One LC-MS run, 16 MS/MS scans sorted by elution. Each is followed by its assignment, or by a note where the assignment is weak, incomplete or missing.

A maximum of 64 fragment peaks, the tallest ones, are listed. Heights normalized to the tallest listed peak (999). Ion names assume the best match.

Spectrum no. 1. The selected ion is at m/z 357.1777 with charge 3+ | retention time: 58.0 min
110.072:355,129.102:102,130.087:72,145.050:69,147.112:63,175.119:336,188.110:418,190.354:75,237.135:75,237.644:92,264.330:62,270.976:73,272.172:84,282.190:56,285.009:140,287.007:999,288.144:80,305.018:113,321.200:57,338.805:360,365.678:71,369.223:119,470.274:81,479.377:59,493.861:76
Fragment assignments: imm(H) = 110.072; y1 = 175.119; b2 = 237.135; y2 = 272.172; y3 = 369.223; y4 = 470.274
Leading candidate: HVS(+79.97)PVTPPR
How sure: 98%
Error: -0.4 ppm; Matched intensity: 26%; Backbone bonds with an ion: 5 of 8; Protein: Disintegrin and metalloproteinase domain-containing protein 9 (ADAM9, Q13443)

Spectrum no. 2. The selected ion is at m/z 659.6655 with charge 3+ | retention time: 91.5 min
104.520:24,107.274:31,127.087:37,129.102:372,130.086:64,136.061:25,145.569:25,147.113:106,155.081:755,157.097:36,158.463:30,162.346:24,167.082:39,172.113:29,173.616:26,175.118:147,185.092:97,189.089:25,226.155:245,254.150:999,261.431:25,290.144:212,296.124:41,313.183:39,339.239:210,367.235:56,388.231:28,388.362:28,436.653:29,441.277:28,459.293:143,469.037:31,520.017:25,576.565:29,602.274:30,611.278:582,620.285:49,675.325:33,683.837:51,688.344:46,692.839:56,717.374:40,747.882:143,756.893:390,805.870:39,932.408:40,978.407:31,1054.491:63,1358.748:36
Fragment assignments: a2 = 127.087; y1-H2O = 129.102; y1-NH3 = 130.086; y1 = 147.113; b2 = 155.081; int GV = 157.097; int PS-H2O = 167.082; int PS = 185.092; a3 = 226.155; b3 = 254.150; a4 = 339.239; b4 = 367.235; y4-H2O = 441.277; y4 = 459.293; y15-H3PO4^2 = 756.893
Leading candidate: PGVIPSESNGLSRGS(+79.97)PSKK
How sure: 70%
Alternative assignments: PGVIPS(+79.97)ESNGLSRGSPSKK (confidence 10%); PGVIPSESNGLS(+79.97)RGSPSKK (confidence 5%)
Positional isomers that this scan does not fully resolve.
Protein: Ubiquitin carboxyl-terminal hydrolase 1 (USP1, O94782)

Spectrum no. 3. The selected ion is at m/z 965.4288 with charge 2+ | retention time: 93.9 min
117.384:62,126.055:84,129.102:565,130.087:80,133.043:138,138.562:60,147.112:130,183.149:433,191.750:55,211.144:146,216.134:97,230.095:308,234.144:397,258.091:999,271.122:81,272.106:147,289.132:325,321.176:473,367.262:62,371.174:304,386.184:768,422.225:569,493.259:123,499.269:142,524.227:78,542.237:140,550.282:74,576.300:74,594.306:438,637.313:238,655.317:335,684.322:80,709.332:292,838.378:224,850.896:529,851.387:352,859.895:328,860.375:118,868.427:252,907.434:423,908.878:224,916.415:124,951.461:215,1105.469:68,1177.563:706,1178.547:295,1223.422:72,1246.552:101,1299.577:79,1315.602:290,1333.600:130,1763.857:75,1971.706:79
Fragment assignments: y1-H2O = 129.102; y1-NH3 = 130.087; imm(C(cam)) = 133.043; y1 = 147.112; a2 = 183.149; b2 = 211.144; y2-H2O = 216.134; int PC(+57.02)-CO = 230.095; y2 = 234.144; int PC(+57.02) = 258.091; int C(+57.02)K = 289.132; y3 = 321.176; b3 = 371.174; int PC(+57.02)K = 386.184; y4 = 422.225; y5 = 493.259; b4 = 499.269; y6-H2O = 576.300; y6 = 594.306; b6-H3PO4 = 655.317; y7 = 709.332; y8 = 838.378; y16-H3PO4^2 = 859.895; y16^2 = 908.878; y9 = 951.461; y11 = 1177.563; y13-H3PO4 = 1333.600
Leading candidate: IPC(+57.02)KSS(+79.97)PELEDTATSSK
How sure: 65%
Alternative assignments: IPC(+57.02)KS(+79.97)SPELEDTATSSK (confidence 35%)
Positional isomers that this scan does not fully resolve.
Protein: Proliferation marker protein Ki-67 (MKI67, P46013)

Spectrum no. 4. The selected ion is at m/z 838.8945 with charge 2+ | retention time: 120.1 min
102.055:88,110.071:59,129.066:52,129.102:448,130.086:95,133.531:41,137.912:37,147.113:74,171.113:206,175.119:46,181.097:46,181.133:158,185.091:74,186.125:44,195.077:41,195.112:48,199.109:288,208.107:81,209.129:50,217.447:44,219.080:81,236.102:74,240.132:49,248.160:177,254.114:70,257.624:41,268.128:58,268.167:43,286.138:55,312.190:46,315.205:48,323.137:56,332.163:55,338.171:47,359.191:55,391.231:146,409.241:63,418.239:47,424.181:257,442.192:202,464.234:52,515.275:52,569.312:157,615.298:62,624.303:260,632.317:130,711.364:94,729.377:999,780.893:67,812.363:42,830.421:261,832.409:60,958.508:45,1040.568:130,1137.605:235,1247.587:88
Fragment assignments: imm(E) = 102.055; y1-H2O = 129.102; y1-NH3 = 130.086; y1 = 147.113; a2 = 171.113; b2-H2O = 181.097; int PS = 185.091; int PP = 195.112; b2 = 199.109; y2 = 248.160; b3-H2O = 268.128; b3 = 286.138; int PIT = 312.190; y3-H2O = 359.191; int PPIT = 409.241; b5-H3PO4 = 442.192; y4 = 464.234; y11^2 = 569.312; y6-NH3 = 615.298; y6 = 632.317; y7-H2O = 711.364; y7 = 729.377; y8 = 830.421; y10 = 1040.568; y11 = 1137.605
Leading candidate: TPSSS(+79.97)PPITPPASETK
How sure: 65%
Alternative assignments: TPSS(+79.97)SPPITPPASETK (confidence 25%); TPS(+79.97)SSPPITPPASETK (confidence 5%)
Positional isomers that this scan does not fully resolve.
Protein: Denticleless protein homolog (DTL, Q9NZJ0)

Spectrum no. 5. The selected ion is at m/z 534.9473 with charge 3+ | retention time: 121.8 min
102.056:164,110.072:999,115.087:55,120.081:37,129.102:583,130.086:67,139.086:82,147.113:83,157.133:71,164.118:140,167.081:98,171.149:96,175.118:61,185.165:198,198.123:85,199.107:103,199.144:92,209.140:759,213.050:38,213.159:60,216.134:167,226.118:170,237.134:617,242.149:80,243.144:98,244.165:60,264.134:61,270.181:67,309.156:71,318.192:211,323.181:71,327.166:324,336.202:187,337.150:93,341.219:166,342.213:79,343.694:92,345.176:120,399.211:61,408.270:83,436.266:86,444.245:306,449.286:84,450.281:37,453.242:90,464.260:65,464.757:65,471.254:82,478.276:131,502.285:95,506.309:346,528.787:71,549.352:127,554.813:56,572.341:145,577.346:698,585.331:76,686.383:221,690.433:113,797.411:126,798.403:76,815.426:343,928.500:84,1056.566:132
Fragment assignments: imm(E) = 102.056; imm(H) = 110.072; y1-H2O = 129.102; y1-NH3 = 130.086; y1 = 147.113; int VV-CO = 171.149; int VL-CO = 185.165; int VV = 199.144; a2 = 209.140; int VL = 213.159; y2-H3PO4 = 216.134; b2 = 237.134; int LGA = 242.149; int NK = 243.144; int VLG = 270.181; b3-H2O = 318.192; b3 = 336.202; int VLGA = 341.219; int NKV = 342.213; y6-H3PO4^2 = 343.694; y3-H3PO4 = 345.176; y4-H3PO4 = 444.245; b4 = 449.286; y8-H3PO4^2 = 464.757; int ENKV = 471.254; precursor-H3PO4^3 = 502.285; b5 = 506.309; y10-H3PO4^2 = 528.787; a6 = 549.352; y5-H3PO4 = 572.341; b6 = 577.346; y11-H3PO4^2 = 585.331; y6-H3PO4 = 686.383; b7 = 690.433; y7-H3PO4 = 815.426; y8-H3PO4 = 928.500; y10-H3PO4 = 1056.566
Leading candidate: HVVLGAIENKVES(+79.97)K
How sure: 99%
Error: +1.4 ppm; Matched intensity: 77%; Backbone bonds with an ion: 7 of 13; Protein: N-alpha-acetyltransferase 10 (NAA10, P41227)

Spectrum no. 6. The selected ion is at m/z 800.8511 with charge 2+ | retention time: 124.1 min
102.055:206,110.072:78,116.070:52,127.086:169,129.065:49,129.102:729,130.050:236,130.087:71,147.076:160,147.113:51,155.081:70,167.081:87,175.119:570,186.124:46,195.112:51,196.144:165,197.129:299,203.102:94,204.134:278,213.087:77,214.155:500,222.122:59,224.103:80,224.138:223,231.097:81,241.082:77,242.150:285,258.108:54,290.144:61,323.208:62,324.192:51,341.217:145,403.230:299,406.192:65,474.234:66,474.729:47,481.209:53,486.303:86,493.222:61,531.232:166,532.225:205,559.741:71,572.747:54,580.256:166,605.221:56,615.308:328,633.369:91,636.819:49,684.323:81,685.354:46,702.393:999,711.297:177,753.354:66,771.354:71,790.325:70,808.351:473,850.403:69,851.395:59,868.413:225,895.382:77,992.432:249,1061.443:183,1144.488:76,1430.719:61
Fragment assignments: y1-H2O = 129.102; y1-NH3 = 130.087; y1 = 147.113; y2-H2O = 186.124; y2 = 204.134; a2 = 214.155; b2-H2O = 224.138; b2 = 242.150; b3-H2O = 323.208; b3-NH3 = 324.192; b3 = 341.217; y4 = 406.192; y5 = 493.222; y11-H3PO4^2 = 531.232; y6 = 580.256; int PMSSSD = 605.221; y7 = 711.297; y8 = 808.351; y9 = 895.382; y10 = 992.432
Leading candidate: QLVTS(+79.97)PSPMSSSDGK
How sure: 99%
Error: +1.6 ppm; Matched intensity: 39%; Backbone bonds with an ion: 11 of 14; Protein: DNA-binding protein RFX7 (RFX7, Q2KHR2)

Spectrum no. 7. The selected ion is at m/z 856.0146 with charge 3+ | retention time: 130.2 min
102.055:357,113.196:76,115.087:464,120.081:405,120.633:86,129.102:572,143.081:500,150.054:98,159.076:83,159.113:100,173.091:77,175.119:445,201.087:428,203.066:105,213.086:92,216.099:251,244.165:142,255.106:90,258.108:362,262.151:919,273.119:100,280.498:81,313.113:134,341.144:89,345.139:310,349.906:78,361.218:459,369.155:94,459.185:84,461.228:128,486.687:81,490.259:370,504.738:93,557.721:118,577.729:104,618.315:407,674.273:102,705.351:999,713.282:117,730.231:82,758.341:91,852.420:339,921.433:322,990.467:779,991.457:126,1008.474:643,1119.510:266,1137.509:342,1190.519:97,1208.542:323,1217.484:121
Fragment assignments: imm(E) = 102.055; a2 = 115.087; imm(F) = 120.081; b2 = 143.081; int TG = 159.076; int AE-CO = 173.091; y1 = 175.119; int AE = 201.087; int DS = 203.066; int SQ = 216.099; int GNT-H2O = 255.106; b3 = 258.108; y2 = 262.151; int GNT = 273.119; b4 = 345.139; y3 = 361.218; y8-H3PO4^2 = 461.228; y4 = 490.259; y9-H3PO4^2 = 504.738; y5 = 618.315; b7 = 674.273; y6 = 705.351; b8-H2O = 713.282; y7 = 852.420; y8-H3PO4 = 921.433; y9-H3PO4 = 1008.474; y10-H3PO4 = 1137.509; y11-H3PO4 = 1208.542; y10-H2O = 1217.484
Leading candidate: AADSQNSGEGNTGAAESS(+79.97)FSQEVSR
How sure: 98%
Error: -1.3 ppm; Matched intensity: 74%; Backbone bonds with an ion: 11 of 24; Protein: Nucleoprotein TPR (TPR, P12270)

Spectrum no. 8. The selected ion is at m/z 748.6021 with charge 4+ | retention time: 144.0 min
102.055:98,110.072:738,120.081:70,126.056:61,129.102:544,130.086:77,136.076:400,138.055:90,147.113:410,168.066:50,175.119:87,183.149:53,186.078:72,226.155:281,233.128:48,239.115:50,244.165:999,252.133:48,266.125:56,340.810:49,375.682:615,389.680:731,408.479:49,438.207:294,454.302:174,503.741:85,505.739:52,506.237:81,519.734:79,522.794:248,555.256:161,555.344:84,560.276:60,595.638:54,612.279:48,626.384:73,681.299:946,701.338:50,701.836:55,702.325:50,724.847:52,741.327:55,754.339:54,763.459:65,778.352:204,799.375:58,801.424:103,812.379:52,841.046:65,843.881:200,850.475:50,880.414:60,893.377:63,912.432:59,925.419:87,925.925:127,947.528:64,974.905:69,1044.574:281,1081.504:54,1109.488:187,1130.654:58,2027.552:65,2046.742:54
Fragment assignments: imm(E) = 102.055; imm(H) = 110.072; y1-H2O = 129.102; y1-NH3 = 130.086; imm(Y) = 136.076; y1 = 147.113; y2-H2O = 226.155; y2 = 244.165; int HQ = 266.125; b6-H3PO4^2 = 389.680; b7-H3PO4^2 = 438.207; y4 = 454.302; b8-H3PO4^2 = 519.734; y10^2 = 522.794; b9-H3PO4^2 = 555.256; y5 = 555.344; y16^3 = 595.638; b4 = 612.279; y6 = 626.384; b5-H3PO4 = 681.299; int PSHQQY = 741.327; b6-H3PO4 = 778.352; b14-H3PO4^2 = 843.881; y8 = 850.475; b15-H3PO4^2 = 925.419; b15-H3PO4^2 M+1 = 925.925; y9 = 947.528; y10 = 1044.574; b9-H3PO4 = 1109.488
Leading candidate: YREYS(+79.97)PPYAPSHQQYPPSHATPLPK
How sure: 99%
Error: +1.3 ppm; Matched intensity: 74%; Backbone bonds with an ion: 10 of 24; Protein: Zinc finger CCCH domain-containing protein 4 (ZC3H4, Q9UPT8)

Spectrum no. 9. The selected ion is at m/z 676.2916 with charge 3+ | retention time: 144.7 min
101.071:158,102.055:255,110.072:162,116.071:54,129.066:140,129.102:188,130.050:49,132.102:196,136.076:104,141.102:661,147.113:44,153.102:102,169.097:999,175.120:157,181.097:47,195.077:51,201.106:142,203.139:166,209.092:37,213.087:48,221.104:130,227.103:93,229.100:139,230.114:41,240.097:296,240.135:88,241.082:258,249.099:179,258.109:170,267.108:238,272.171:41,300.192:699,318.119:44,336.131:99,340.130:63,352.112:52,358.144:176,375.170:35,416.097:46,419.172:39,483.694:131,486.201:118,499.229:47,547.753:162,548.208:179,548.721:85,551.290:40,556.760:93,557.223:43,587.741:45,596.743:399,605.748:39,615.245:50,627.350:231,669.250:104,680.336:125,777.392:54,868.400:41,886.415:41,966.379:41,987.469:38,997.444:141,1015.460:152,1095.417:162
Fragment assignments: imm(Q) = 101.071; a1 = 102.055; imm(H) = 110.072; y1 = 132.102; y2 = 203.139; b2-H2O = 249.099; b2 = 267.108; y3 = 300.192; b3-H3PO4 = 336.131; int EPM-H2O = 340.130; int EPM = 358.144; b3-H2O = 416.097; b7-H2O^2 = 419.172; b8-H2O^2 = 483.694; int PMEQ = 486.201; int PRPAE = 551.290; b10-H3PO4^2 = 556.760; b9^2 = 557.223; b10-H2O^2 = 596.743; b10^2 = 605.748; int PMEQE = 615.245; b5-H2O = 669.250; int PRPAEE = 680.336; b8-H3PO4 = 886.415; b8-H2O = 966.379; b9-H3PO4 = 1015.460; b9-H2O = 1095.417
Leading candidate: EHS(+79.97)PRPAEEPMEQEPAL
How sure: 99%
Error: +1.3 ppm; Matched intensity: 43%; Backbone bonds with an ion: 6 of 16; Protein: Histone deacetylase 5 (HDAC5, Q9UQL6)

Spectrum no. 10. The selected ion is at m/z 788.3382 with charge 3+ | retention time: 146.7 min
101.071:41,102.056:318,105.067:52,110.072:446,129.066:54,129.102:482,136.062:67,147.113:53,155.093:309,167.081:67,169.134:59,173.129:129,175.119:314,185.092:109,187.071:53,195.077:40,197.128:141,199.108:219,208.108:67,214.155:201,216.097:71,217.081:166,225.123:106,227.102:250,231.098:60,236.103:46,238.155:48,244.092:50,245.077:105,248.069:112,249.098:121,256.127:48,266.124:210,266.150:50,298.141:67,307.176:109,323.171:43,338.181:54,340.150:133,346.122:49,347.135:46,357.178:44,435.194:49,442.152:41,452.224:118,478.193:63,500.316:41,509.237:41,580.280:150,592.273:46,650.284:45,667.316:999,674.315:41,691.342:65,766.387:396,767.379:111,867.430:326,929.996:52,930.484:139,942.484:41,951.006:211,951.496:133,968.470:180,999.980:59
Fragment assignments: a1 = 101.071; imm(E) = 102.056; y1 = 175.119; a2 = 214.155; b2-NH3 = 225.123; int GGE = 244.092; y2 = 338.181; b3-NH3 = 340.150; int ETD = 346.122; b3 = 357.178; y3-NH3 = 435.194; y3 = 452.224; y4 = 580.280; y5-NH3 = 650.284; y5 = 667.316; y6 = 766.387; y7 = 867.430; y8 = 968.470
Leading candidate: QIDSS(+79.97)PVGGETDETTVSQNYR
How sure: 65%
Alternative assignments: QIDS(+79.97)SPVGGETDETTVSQNYR (confidence 20%)
Positional isomers that this scan does not fully resolve.
Protein: Protein transport protein Sec16A (SEC16A, O15027)

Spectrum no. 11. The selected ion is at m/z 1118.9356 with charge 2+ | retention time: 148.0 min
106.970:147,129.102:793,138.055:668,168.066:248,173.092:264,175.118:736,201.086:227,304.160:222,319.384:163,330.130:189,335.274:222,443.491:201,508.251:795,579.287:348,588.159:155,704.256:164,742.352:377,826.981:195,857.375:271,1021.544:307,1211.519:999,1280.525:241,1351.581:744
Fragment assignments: a2 = 173.092; y1 = 175.118; b2 = 201.086; y2 = 304.160; b3 = 330.130; y4 = 508.251; y5 = 579.287; y6 = 742.352; y7 = 857.375; y10 = 1211.519; y12-H3PO4 = 1351.581
Leading candidate: AEENTDQAS(+79.97)PQEDYAGFER
How sure: 99%
Error: -1.2 ppm; Matched intensity: 60%; Backbone bonds with an ion: 9 of 18; Protein: Midasin (MDN1, Q9NU22)

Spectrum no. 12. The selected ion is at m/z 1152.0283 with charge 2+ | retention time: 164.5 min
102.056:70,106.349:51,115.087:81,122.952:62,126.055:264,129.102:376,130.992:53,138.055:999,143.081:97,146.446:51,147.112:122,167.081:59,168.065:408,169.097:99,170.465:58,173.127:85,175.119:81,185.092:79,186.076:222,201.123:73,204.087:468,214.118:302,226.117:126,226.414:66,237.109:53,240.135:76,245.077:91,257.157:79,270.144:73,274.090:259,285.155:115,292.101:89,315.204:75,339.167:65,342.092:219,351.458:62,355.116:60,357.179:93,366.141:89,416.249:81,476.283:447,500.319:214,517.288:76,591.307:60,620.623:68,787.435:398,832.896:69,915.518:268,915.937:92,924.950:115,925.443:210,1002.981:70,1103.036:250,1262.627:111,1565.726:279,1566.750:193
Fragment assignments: imm(E) = 102.056; a2 = 173.127; y1 = 175.119; b2 = 201.123; b3-H2O = 270.144; b4-H3PO4 = 357.179; y4 = 476.283; y5 = 591.307; y7 = 787.435; y15^2 = 832.896; y8 = 915.518; y17-H2O^2 = 915.937; y17^2 = 924.950; y19-H3PO4^2 = 1002.981; precursor-H3PO4^2 = 1103.036; y11 = 1262.627; y14 = 1565.726
Leading candidate: SISS(+79.97)PSVSSETMDKPVDLSTR
How sure: 70%
Alternative assignments: SIS(+79.97)SPSVSSETMDKPVDLSTR (confidence 25%)
Positional isomers that this scan does not fully resolve.
Protein: E3 SUMO-protein ligase RanBP2 (RANBP2, P49792)

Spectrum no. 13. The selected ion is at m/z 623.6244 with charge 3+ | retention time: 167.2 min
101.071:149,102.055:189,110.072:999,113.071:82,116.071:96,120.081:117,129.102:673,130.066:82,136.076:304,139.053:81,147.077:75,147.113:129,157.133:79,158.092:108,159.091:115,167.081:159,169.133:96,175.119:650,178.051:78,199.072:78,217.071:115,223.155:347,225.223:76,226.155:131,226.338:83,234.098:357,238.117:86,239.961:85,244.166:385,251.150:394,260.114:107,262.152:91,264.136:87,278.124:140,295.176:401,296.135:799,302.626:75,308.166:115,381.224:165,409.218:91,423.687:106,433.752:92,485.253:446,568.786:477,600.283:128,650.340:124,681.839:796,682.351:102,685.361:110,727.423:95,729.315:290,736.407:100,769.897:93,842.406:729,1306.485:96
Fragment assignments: imm(E) = 102.055; imm(H) = 110.072; imm(F) = 120.081; imm(Y) = 136.076; y1-NH3 = 158.092; y1 = 175.119; int HL-CO = 223.155; int PK = 226.155; int HL = 251.150; b3-H2O = 278.124; b3 = 296.135; a4 = 381.224; b4 = 409.218; y3 = 485.253; y9-H3PO4^2 = 568.786; y4 = 600.283; y11-H3PO4^2 = 681.839; y5 = 729.315; y6 = 842.406
Leading candidate: GTHLPES(+79.97)PKLEDFYR
How sure: 99%
Error: +0.4 ppm; Matched intensity: 60%; Backbone bonds with an ion: 7 of 14; Protein: Bromodomain and PHD finger-containing protein 3 (BRPF3, Q9ULD4)

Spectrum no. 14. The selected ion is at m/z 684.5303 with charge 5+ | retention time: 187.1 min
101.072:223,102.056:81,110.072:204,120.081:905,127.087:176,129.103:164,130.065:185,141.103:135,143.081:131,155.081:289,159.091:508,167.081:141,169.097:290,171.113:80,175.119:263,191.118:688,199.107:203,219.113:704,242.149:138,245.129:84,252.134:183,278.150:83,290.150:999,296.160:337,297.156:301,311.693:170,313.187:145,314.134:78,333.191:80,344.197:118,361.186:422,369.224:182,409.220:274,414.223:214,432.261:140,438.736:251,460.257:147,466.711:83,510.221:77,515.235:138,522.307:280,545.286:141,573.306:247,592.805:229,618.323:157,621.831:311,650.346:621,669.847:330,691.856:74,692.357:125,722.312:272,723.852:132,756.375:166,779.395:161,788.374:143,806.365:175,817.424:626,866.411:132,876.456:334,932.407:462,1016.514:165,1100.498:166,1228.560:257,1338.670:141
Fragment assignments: imm(Q) = 101.072; imm(E) = 102.056; imm(H) = 110.072; imm(F) = 120.081; int PG-CO = 127.087; int AP-CO = 141.103; int AA = 143.081; int PG = 155.081; int AP = 169.097; int AV = 171.113; y1 = 175.119; a2 = 191.118; int PT = 199.107; b2 = 219.113; int QL = 242.149; int PGP = 252.134; int PPT-H2O = 278.150; b3 = 290.150; int PPT = 296.160; int PAQ = 297.156; a4 = 333.191; b4 = 361.186; y3 = 409.220; a5 = 432.261; y7^2 = 438.736; b5 = 460.257; int PPEDA = 510.221; y4 = 522.307; y11-H3PO4^2 = 592.805; y13-H3PO4^2 = 669.847; y6 = 779.395; y16-H3PO4^2 = 817.424; y16^2 = 866.411; y7 = 876.456; y9-H3PO4 = 1016.514; y13-H3PO4 = 1338.670
Leading candidate: AFAAVPTSHPPEDAPAQPPTPGPAAS(+79.97)PEQLSFR
How sure: 90%
Error: +3.5 ppm; Matched intensity: 64%; Backbone bonds with an ion: 10 of 32; Protein: Protein scribble homolog (SCRIB, Q14160)

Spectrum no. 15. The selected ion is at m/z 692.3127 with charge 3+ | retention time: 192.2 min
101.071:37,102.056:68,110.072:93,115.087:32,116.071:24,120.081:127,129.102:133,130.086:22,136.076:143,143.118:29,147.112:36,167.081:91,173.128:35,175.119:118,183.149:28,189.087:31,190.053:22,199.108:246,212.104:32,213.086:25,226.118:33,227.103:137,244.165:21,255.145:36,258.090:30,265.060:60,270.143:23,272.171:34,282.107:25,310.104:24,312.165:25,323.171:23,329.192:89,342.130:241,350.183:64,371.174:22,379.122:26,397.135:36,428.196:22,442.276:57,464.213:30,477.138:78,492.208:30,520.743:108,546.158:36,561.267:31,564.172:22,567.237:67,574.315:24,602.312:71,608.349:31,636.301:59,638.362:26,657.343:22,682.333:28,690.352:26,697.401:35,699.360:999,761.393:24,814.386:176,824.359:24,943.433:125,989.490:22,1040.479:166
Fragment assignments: imm(E) = 102.056; y1 = 175.119; b2 = 189.087; int PE-CO = 199.108; int PD = 213.086; int PE = 227.103; y2-NH3 = 255.145; int PC(+57.02) = 258.090; int PS(+79.97) = 265.060; y2 = 272.171; y3-NH3 = 312.165; y3 = 329.192; int PED = 342.130; y6^2 = 350.183; int PC(+57.02)L = 371.174; int PC(+57.02)LG = 428.196; y4 = 442.276; int PS(+79.97)PD = 477.138; y9^2 = 520.743; int PS(+79.97)PDS = 564.172; b6-H3PO4 = 567.237; y5 = 602.312; y6-NH3 = 682.333; y6 = 699.360; y7 = 814.386; y8 = 943.433; y9 = 1040.479
Leading candidate: TSPS(+79.97)PDSLGLPEDPC(+57.02)LGPR
How sure: 80%
Alternative assignments: TSPSPDS(+79.97)LGLPEDPC(+57.02)LGPR (confidence 10%); TS(+79.97)PSPDSLGLPEDPC(+57.02)LGPR (confidence 5%)
Positional isomers that this scan does not fully resolve.
Protein: Capping protein, Arp2/3 and myosin-I linker protein 2 (CARMIL2, Q6F5E8)

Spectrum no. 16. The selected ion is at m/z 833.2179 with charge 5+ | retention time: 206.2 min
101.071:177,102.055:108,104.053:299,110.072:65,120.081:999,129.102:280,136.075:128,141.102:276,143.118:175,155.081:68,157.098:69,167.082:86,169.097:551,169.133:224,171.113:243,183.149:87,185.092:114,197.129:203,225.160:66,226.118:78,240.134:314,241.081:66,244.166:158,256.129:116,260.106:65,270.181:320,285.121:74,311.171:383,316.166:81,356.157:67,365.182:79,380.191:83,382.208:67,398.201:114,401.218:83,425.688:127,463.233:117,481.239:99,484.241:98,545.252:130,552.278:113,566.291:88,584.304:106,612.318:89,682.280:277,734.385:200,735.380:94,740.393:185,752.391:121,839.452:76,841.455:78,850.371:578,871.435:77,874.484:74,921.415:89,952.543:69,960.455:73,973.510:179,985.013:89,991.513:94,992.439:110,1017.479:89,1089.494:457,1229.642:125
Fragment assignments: imm(Q) = 101.071; imm(M) = 104.053; imm(F) = 120.081; y1-H2O = 129.102; int AP-CO = 141.102; a2 = 143.118; y3-H3PO4^2 = 157.098; int PS-H2O = 167.082; int AP = 169.097; int PV-CO = 169.133; b2 = 171.113; int PS = 185.092; int PV = 197.129; int APA = 240.134; y2 = 244.166; int SAP = 256.129; int MQ = 260.106; b3 = 270.181; int PVN = 311.171; int APVN = 382.208; int PVNS = 398.201; b4 = 401.218; y8^2 = 425.688; int PISAD = 484.241; y11^2 = 545.252; y6-H3PO4 = 584.304; y6 = 682.280; y8-H3PO4 = 752.391; y8 = 850.371; y9 = 921.415; b18^2 = 985.013; y11-H3PO4 = 991.513; y10 = 992.439; b9 = 1017.479; y11 = 1089.494; b11 = 1229.642
Leading candidate: GLVMQC(+57.02)SQLLVKPISADQMFVSAPVNSTAPAAPAPSSS(+79.97)PK
How sure: 75%
Alternative assignments: GLVMQC(+57.02)SQLLVKPISADQMFVSAPVNSTAPAAPAPSS(+79.97)SPK (confidence 10%); GLVMQC(+57.02)SQLLVKPISADQMFVSAPVNSTAPAAPAPS(+79.97)SSPK (confidence 5%)
Positional isomers that this scan does not fully resolve.
Protein: Zinc finger protein 592 (ZNF592, Q92610)

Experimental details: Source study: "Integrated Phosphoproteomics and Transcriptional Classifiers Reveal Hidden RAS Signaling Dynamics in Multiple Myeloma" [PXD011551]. The analysed material came from Homo sapiens. Experimental condition: health: multiple myeloma; strain: MM.1S; extract: phosphopeptide enrichment (Fe3+-IMAC). Digest: trypsin. Acquisition details: instrument Q Exactive Plus, fragmentation HCD.